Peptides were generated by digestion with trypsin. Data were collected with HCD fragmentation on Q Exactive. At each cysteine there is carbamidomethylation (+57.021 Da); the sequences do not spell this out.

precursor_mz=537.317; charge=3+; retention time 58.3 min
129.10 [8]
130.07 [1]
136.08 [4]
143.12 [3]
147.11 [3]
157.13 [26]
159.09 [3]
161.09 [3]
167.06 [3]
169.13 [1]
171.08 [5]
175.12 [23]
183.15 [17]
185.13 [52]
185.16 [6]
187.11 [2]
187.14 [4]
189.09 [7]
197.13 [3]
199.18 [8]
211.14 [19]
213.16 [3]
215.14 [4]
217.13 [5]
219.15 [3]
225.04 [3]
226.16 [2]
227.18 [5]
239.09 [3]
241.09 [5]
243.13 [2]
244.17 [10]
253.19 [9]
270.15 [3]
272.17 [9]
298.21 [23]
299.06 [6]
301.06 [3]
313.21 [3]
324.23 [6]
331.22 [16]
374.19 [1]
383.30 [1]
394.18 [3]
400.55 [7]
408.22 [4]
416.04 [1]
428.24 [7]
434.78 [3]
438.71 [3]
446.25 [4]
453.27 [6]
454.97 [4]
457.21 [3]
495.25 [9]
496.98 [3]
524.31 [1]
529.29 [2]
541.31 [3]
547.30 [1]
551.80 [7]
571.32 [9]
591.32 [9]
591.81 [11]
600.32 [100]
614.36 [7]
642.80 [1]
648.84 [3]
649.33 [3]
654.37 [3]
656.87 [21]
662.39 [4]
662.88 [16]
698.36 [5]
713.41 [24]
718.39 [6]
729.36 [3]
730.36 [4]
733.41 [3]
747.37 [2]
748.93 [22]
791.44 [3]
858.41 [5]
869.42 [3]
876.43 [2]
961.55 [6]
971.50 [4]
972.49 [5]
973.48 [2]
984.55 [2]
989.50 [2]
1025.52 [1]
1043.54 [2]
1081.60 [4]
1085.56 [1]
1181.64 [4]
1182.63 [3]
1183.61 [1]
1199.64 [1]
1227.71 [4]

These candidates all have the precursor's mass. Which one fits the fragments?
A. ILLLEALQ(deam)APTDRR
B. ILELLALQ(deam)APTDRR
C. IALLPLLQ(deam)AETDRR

C.

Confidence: 99%
Matched peaks: 175.12 (y(1)), 331.22 (y(2)), 446.25 (y(3)), 547.30 (y(4)), 747.37 (y(6)), 374.19 (y(6) 2+), 438.71 (y(7) 2+), 989.50 (y(8)), 495.25 (y(8) 2+), 551.80 (y(9) 2+), 1199.64 (y(10)), 600.32 (y(10) 2+), 656.87 (y(11) 2+), 713.41 (y(12) 2+), 748.93 (y(13) 2+), 185.13 (b(2)), 298.21 (b(3)), 313.21 (y(2)-H2O), 428.24 (y(3)-H2O), 529.29 (y(4)-H2O), 729.36 (y(6)-H2O), 730.36 (y(6)-NH3), 858.41 (y(7)-H2O), 971.50 (y(8)-H2O), 1085.56 (y(9)-NH3), 1181.64 (y(10)-H2O), 591.32 (y(10)-H2O 2+), 591.81 (y(10)-NH3 2+), 157.13 (a(2)), 183.15 (int LP-CO), 199.18 (int LL-CO), 211.14 (int LP), 215.14 (int LQ(deam)-CO), 227.18 (int LL), 243.13 (int LQ(deam)), 324.23 (int LLP), 453.27 (int PLLQ(deam)), 524.31 (int PLLQ(deam)A)